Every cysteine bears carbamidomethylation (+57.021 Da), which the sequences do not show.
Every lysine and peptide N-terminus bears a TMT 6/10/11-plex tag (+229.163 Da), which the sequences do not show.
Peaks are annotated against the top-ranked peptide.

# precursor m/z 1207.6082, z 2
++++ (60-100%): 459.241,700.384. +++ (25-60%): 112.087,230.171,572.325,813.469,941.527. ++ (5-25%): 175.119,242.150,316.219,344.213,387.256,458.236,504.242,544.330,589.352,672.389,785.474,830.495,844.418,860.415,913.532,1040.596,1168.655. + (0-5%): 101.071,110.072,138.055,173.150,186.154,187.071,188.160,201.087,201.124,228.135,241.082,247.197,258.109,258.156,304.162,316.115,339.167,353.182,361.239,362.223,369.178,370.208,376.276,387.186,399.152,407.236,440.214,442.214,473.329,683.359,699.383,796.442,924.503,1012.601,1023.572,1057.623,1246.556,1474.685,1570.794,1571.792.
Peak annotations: 175.119 [y1], 304.162 [y2], 504.242 [y4], 860.415 [y8], 1246.556 [y12], 344.213 [b1], 459.241 [b2], 572.325 [b3], 700.384 [b4], 813.469 [b5], 941.527 [b6], 1040.596 [b7], 1168.655 [b8], 442.214 [b2-NH3], 683.359 [b4-NH3], 796.442 [b5-NH3], 924.503 [b6-NH3], 1023.572 [b7-NH3], 316.219 [a1], 544.330 [a3], 672.389 [a4], 785.474 [a5], 913.532 [a6], 1012.601 [a7], 187.071 [int(AD)], 201.087 [int(AE)], 228.135 [int(QV)], 242.150 [int(LQ)], 258.109 [int(ADA)], 316.115 [int(EAD)], 370.208 [int(QLQ)], 101.071 [imm(Q)], 112.087 [imm(R-NH3)], 230.171 [cleaved tag]
Possible peptides: {"NDLQLQVQAEADGLADAEER": 0.99}
PTMs: only the fixed ones
Molecular formula: C97[13C]4H165N28[15N]O39
Calculated monoisotopic mass: 2413.1924 Da
Mass error: +3.9 ppm
Explained intensity: 82%
Bond coverage: 12 of 19
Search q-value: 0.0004
Protein match: Myosin-4 (Myh4, Q5SX39)
Position in protein: 889-908
Organism: Mus musculus

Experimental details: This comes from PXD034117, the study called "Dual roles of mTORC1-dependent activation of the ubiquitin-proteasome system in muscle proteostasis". Organism: Mus musculus. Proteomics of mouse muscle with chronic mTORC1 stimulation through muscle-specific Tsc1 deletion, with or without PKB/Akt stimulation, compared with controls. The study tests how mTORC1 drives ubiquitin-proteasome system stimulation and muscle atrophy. Sample details: material: skeletal muscle. Digest: trypsin. Mass spectrometer: Q Exactive HF.